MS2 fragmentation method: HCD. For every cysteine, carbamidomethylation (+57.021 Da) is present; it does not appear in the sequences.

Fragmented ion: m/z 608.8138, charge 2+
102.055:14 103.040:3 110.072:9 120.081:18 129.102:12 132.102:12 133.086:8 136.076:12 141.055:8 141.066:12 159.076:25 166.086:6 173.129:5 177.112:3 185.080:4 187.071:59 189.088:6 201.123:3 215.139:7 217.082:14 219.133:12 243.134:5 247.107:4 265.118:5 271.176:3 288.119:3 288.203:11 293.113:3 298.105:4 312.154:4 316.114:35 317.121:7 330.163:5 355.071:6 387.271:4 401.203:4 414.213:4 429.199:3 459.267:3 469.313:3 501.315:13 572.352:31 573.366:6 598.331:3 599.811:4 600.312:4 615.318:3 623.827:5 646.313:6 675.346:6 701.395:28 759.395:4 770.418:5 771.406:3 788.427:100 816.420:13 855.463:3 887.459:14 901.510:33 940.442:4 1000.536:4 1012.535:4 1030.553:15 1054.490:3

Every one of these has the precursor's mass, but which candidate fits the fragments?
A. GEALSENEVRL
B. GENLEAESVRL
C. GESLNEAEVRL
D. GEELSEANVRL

GEELSEANVRL, labeled D. Count of matched b and y ions: 6 for A, 5 for B, 5 for C and 12 for D.

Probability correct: 99%
Assignments:
788.43,y(7)
187.07,b(2)
316.11,b(3)
901.51,y(8)
572.35,y(5)
701.40,y(6)
159.08,a(2)
1030.55,y(9)
217.08,int(SE)
102.06,Imm-E
501.32,y(4)
132.10,y(1)
288.20,y(2)
215.14,int(EL-CO)
189.09,int(SE-CO)
243.13,int(EL)
770.42,y(7)-H2O
330.16,int(ELS)
173.13,int(LS-CO)
298.11,b(3)-H2O
387.27,y(3)
401.20,a(4)
600.31,p-H2O++ isotope
599.81,p-H2O++
1012.54,y(9)-H2O
312.15,int(ELS-H2O)
288.12,a(3)
429.20,b(4)
271.18,y(2)-NH3
201.12,int(LS)
771.41,y(7)-NH3